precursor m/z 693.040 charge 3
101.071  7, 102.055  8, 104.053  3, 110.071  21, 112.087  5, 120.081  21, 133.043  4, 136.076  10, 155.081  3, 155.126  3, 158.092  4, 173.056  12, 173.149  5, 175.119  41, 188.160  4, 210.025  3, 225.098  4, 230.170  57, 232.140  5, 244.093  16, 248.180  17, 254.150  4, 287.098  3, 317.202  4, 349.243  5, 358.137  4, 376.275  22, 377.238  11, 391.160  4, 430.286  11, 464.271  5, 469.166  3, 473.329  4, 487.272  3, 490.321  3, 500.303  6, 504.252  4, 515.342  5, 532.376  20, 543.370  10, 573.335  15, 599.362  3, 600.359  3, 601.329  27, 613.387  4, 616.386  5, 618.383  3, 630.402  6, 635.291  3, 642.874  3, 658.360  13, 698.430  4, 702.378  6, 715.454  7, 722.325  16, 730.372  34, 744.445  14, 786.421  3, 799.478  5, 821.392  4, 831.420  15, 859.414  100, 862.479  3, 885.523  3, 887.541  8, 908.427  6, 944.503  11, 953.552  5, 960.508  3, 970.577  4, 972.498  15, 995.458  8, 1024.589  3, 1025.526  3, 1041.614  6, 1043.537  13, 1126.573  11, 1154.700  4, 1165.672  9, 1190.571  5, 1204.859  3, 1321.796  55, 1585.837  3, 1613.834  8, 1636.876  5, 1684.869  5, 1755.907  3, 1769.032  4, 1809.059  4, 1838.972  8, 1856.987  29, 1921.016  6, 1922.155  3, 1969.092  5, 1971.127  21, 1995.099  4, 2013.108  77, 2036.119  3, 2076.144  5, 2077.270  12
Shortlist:
- (tmt)-FSHEEIAM(ox)ATVTALRR (0.99)
PTMs: a TMT 6/10/11-plex tag on the N-terminus and oxidation on M8 | Elemental formula: C87[13C]4H150N25[15N]O27S | Calculated mass: 2076.0989 Da | Cleavages seen: 12 of 15 | Taxon: Homo sapiens | Neutral mass: 2076.098 Da
Annotated peaks: y1 (175.119), y4 (515.342), y5 (616.386), y6 (715.454), y8 (887.541), y14 (1613.834), b1 (377.238), b2 (464.271), b3 (601.329), b4 (730.372), b5 (859.414), b6 (972.498), b7 (1043.537), b8 (1190.571), y1-17 (158.092), y5-17 (599.362), y6-17 (698.430), y7-17 (799.478), y9-64 (970.577), y10-64 (1041.614), y11-64 (1154.700), y15-64 (1636.876), b7-18 (1025.526), b8-64 (1126.573), a1 (349.243), a3 (573.335), a4 (702.378), a5 (831.420), a6 (944.503), immonium E (102.055), immonium M (104.053), immonium H (110.071), immonium R-17 (112.087), immonium F (120.081), whole tag (230.170)

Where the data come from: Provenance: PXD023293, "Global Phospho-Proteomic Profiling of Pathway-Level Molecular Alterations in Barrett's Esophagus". The sample originates from Homo sapiens. Sample details: material: esophageal biopsy; multiplexed: Barrett's esophagus, paired adjacent normal and non-Barrett's control biopsies. Protein digestion was performed with trypsin. Acquired on Q Exactive HF-X. Fragments with a clear isotope pattern were recalculated as singly charged ions.